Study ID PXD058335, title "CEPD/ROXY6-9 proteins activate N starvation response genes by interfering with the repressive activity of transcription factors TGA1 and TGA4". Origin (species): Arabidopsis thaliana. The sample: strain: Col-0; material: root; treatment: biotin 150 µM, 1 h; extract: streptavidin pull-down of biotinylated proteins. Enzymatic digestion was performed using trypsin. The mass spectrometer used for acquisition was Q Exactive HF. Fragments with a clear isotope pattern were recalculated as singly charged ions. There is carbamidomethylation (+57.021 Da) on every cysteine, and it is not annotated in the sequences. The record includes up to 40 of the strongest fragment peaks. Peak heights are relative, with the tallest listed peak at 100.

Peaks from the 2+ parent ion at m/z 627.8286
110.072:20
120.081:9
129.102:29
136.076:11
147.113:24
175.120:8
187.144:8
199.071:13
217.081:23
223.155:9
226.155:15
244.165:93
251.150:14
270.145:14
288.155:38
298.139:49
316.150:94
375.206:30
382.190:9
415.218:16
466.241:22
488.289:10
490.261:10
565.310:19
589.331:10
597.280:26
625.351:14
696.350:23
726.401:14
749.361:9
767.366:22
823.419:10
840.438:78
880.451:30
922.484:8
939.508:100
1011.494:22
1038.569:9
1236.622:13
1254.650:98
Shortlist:
#1 [+27.9949]-STVVNTHLMPK - likely
#2 S[+27.9949]TVVNTHLMPK - long shot
#3 ST[+27.9949]VVNTHLMPK - long shot
Same sequence; the site is what is uncertain.
Neutral mass: 1253.643 Da
Ion assignments (top candidate): 110.072: Imm-H, 129.102: y1-H2O+, 147.113: y1+, 199.071: b2-H2O+, 217.081: b2+, 223.155: int. HL-CO, 226.155: y2-H2O+, 244.165: y2+, 251.150: int. HL, 288.155: a3+, 298.139: b3-H2O+, 316.150: b3+, 375.206: y3+, 382.190: int. HLM, 415.218: b4+, 466.241: int. NTHL, 488.289: y4+, 625.351: y5+, 726.401: y6+, 749.361: b7-H2O+, 767.366: b7+, 823.419: y7-NH3+, 840.438: y7+, 880.451: b8+, 922.484: y8-NH3+, 939.508: y8+, 1011.494: b9+, 1038.569: y9+, 1254.650: parent+